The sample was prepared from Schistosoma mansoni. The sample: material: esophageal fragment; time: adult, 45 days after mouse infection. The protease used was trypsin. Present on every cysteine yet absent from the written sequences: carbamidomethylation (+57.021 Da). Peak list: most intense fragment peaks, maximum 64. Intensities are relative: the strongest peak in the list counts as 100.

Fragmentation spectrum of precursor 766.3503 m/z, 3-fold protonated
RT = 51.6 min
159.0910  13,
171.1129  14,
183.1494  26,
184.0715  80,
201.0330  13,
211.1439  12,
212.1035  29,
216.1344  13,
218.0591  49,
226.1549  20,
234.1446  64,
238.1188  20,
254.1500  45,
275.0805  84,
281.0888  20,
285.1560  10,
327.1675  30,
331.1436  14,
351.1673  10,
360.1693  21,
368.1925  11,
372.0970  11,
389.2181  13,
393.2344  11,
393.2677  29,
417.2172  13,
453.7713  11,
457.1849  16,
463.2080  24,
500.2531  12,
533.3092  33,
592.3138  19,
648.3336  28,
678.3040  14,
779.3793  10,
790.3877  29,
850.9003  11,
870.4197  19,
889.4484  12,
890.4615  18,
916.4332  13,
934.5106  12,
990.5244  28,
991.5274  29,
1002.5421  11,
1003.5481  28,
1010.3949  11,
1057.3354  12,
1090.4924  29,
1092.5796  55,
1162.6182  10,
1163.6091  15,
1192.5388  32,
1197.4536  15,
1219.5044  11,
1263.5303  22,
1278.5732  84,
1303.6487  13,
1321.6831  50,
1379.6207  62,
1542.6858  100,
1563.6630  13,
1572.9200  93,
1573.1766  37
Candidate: GCGLNPGVYTSTSSHMDWISK
ID confidence: 99%
Modified residues: only the fixed ones | Chemical formula: C98H149N27O33S2 | Calculated monoisotopic mass: 2296.0253 Da | Bond coverage: 11 of 20 | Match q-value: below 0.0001
Peak labels:
159.0910  13 W immonium,
171.1129  14 none,
183.1494  26 none,
184.0715  80 none,
201.0330  13 none,
211.1439  12 none,
212.1035  29 none,
216.1344  13 y2-H2O,
218.0591  49 b2,
226.1549  20 none,
234.1446  64 y2,
238.1188  20 none,
254.1500  45 int PGV,
275.0805  84 b3,
281.0888  20 none,
285.1560  10 int GLN,
327.1675  30 none,
331.1436  14 int CGL,
351.1673  10 none,
360.1693  21 none,
368.1925  11 int NPGV,
372.0970  11 none,
389.2181  13 none,
393.2344  11 none,
393.2677  29 none,
417.2172  13 none,
453.7713  11 none,
457.1849  16 none,
463.2080  24 none,
500.2531  12 none,
533.3092  33 y4,
592.3138  19 none,
648.3336  28 y5,
678.3040  14 none,
779.3793  10 y6,
790.3877  29 none,
850.9003  11 none,
870.4197  19 none,
889.4484  12 none,
890.4615  18 none,
916.4332  13 y7,
934.5106  12 none,
990.5244  28 none,
991.5274  29 none,
1002.5421  11 none,
1003.5481  28 none,
1010.3949  11 none,
1057.3354  12 none,
1090.4924  29 y9,
1092.5796  55 none,
1162.6182  10 none,
1163.6091  15 none,
1192.5388  32 none,
1197.4536  15 none,
1219.5044  11 none,
1263.5303  22 none,
1278.5732  84 y11,
1303.6487  13 none,
1321.6831  50 none,
1379.6207  62 y12,
1542.6858  100 y13,
1563.6630  13 none,
1572.9200  93 none,
1573.1766  37 none